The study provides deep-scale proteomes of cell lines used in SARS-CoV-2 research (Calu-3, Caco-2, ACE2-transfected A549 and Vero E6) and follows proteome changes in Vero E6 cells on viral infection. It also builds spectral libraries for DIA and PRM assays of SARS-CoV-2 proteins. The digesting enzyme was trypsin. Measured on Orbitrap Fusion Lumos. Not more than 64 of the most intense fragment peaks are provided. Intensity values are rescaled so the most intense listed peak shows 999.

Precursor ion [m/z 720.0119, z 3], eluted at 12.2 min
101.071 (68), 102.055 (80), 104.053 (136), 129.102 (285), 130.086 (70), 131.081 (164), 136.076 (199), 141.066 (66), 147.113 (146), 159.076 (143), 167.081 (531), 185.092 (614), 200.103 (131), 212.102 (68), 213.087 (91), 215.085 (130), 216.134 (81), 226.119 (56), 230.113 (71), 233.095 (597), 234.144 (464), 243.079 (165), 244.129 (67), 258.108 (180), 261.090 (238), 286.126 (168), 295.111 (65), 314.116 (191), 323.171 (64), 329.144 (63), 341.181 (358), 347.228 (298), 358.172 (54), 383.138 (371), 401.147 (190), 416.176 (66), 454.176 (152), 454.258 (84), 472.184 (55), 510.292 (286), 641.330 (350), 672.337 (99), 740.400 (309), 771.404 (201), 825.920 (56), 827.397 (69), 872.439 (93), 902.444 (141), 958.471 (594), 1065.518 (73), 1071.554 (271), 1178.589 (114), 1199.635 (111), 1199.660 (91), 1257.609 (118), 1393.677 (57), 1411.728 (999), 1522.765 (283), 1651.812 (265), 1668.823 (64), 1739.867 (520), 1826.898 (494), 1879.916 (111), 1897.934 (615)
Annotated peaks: 147.113 = y1+, 234.144 = y2+, 347.228 = y3+, 510.292 = y4+, 641.330 = y5+, 740.400 = y6+, 958.471 = y8+, 1071.554 = y9+, 1199.660 = y10+, 1411.728 = y12+, 1668.823 = y14+, 1739.867 = y15+, 1826.898 = y16+, 1897.934 = y17+, 261.090 = b2+, 129.102 = y1-H2O+, 130.086 = y1-NH3+, 216.134 = y2-H2O+, 1522.765 = y13-H2O+, 1651.812 = y14-NH3+, 825.920 = y14-H2O++, 1879.916 = y17-H2O+, 243.079 = b2-H2O+, 314.116 = b3-H2O+, 401.147 = b4-H2O+, 472.184 = b5-H2O+, 102.055 = a1+, 233.095 = a2+, 131.081 = internal AS-CO, 141.066 = internal AS-H2O, 159.076 = internal AS, 185.092 = internal PD-CO, 200.103 = internal AQ, 212.102 = internal ASA-H2O, 213.087 = internal PD, 230.113 = internal ASA, 244.129 = internal DK, 258.108 = internal QE, 295.111 = internal MY, 329.144 = internal AQE, 341.181 = internal PDK, 358.172 = internal ASAQ, 416.176 = internal SAQE, 672.337 = internal PDKLSM, 101.071 = imm(Q), 104.053 = imm(M), 136.076 = imm(Y)
Possible identities:
1. EMASAQEPDKLSMVMYLSK, 99%
Modifications: none; Mass error: -0.8 ppm; Explained intensity: 81%; Backbone bonds with an ion: 14 of 18; Order not shown by the fragments: E1-M2, Q6-E7, P8-D9, S12-M13